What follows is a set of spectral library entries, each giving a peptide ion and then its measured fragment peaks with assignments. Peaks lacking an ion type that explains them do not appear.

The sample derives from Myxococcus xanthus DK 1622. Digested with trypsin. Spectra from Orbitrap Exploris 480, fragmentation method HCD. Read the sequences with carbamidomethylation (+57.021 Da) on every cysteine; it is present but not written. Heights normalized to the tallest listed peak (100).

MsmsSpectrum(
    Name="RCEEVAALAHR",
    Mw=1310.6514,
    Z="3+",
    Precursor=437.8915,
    mzs=np.array([284.170, 312.178, 319.691, 373.173, 383.215, 446.184, 496.299, 567.336, 575.226, 638.374, 674.290, 745.333, 816.366]),
    intensities=np.array([17, 18, 15, 9, 68, 15, 49, 54, 100, 33, 64, 38, 33]),
    assignment=["y5(2+)", "y2", "y6(2+)", "b6(2+)", "y3", "b3", "y4", "y5", "b4", "y6", "b5", "b6", "b7"]
)
Reliability: 99%

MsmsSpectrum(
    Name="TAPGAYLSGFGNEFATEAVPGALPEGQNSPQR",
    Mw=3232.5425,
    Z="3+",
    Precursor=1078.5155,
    mzs=np.array([284.124, 302.134, 339.203, 398.203, 400.231, 502.269, 506.744, 561.266, 674.354, 675.841, 725.373, 761.382, 786.384, 965.470, 1012.480, 1125.564, 1136.532, 1196.604, 1253.623, 1265.575, 1350.677, 1394.643, 1412.650, 1449.732, 1483.691, 1784.821, 1865.851, 1883.874]),
    intensities=np.array([2, 5, 11, 3, 2, 3, 9, 5, 7, 46, 3, 4, 4, 7, 46, 8, 2, 2, 5, 6, 100, 2, 5, 4, 6, 3, 3, 7]),
    assignment=["internal PEG", "internal ATE", "internal PGAL", "b5", "y3", "internal PGAYL", "y9(2+)", "b6", "b7", "y13(2+)", "y14(2+)", "b8", "y7", "b10", "y9", "y10", "b12", "y11", "y12", "b13", "y13", "b14-H2O", "b14", "y14", "b15", "b18", "b19-H2O", "b19"]
)
Reliability: 90%

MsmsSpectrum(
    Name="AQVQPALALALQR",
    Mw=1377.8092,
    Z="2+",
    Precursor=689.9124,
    mzs=np.array([282.145, 282.181, 299.172, 303.177, 353.220, 410.205, 416.261, 427.233, 476.803, 487.299, 600.383, 784.504, 952.595, 1063.631, 1080.654, 1179.725]),
    intensities=np.array([2, 2, 27, 2, 2, 2, 3, 4, 7, 5, 4, 4, 100, 4, 15, 13]),
    assignment=["b3-NH3", "internal PAL", "b3", "y2", "internal PALA", "b4-NH3", "y3", "b4", "y9(2+)", "y4", "y5", "y7", "y9", "y10-NH3", "y10", "y11"]
)
Reliability: 99%